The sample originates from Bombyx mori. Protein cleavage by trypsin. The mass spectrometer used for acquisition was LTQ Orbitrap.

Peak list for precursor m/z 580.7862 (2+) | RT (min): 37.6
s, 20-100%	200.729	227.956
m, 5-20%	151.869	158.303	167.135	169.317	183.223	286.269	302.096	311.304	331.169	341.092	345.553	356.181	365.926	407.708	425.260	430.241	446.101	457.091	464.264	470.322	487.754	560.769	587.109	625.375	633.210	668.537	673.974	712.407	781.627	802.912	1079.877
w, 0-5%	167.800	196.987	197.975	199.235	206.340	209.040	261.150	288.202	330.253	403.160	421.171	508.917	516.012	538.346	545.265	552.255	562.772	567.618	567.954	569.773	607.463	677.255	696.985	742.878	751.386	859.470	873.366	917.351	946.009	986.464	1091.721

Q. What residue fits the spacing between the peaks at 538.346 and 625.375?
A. Observed difference: 87.029. Matching residue: serine (S). Residue mass: 87.032.

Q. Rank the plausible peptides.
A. ADDFSSLHLR
How sure: 0.99
Other candidates: nothing close

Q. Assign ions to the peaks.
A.
288.202 y2
302.096 b3
425.260 y3
430.241 y7^2
487.754 y8^2
538.346 y4
545.265 y9^2
625.375 y5
712.407 y6
859.470 y7
873.366 b8
986.464 b9

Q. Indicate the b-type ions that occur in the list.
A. b3, b8 and b9.

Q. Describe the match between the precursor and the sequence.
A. Theoretical m/z 580.7884; mass error -3.7 ppm.

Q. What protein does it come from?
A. Uncharacterized protein (101738880, A0A8R2R959), residues 81 to 90.